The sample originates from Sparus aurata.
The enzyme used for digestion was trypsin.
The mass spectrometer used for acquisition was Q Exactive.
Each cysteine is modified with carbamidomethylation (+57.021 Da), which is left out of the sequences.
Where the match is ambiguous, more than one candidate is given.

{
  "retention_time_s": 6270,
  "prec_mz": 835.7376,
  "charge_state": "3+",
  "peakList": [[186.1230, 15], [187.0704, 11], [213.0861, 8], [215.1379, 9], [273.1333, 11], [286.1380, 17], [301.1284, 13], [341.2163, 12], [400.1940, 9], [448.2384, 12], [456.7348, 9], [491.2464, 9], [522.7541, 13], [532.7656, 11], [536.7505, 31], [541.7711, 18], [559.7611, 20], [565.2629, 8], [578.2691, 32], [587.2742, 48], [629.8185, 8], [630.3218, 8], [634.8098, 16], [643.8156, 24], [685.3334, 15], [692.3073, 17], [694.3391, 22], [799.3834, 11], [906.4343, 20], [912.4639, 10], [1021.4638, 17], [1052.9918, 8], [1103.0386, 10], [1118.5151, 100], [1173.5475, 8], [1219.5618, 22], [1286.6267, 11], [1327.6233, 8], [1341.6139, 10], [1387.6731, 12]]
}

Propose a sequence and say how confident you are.
HYNRVELCTLTPDTIEDDSVK (prob. 99%)

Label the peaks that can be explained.
PD internal	213.0861
TL internal	215.1379
a2	273.1333
b4(2+)	286.1380
b2	301.1284
b6(2+)	400.1940
y4	448.2384
b7(2+)	456.7348
b8(2+)	536.7505
y10(2+)	559.7611
b9-18(2+)	578.2691
b9(2+)	587.2742
b10-18(2+)	634.8098
b10(2+)	643.8156
b11-18(2+)	685.3334
y6	692.3073
b11(2+)	694.3391
b6	799.3834
y8	906.4343
b7	912.4639
y9	1021.4638
y19(2+)	1103.0386
y10	1118.5151
b9	1173.5475
y11	1219.5618
b10	1286.6267
b11	1387.6731

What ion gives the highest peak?
The m/z 1118.5151 peak is y10, meaning the last 10 residues (PDTIEDDSVK), charge 1+.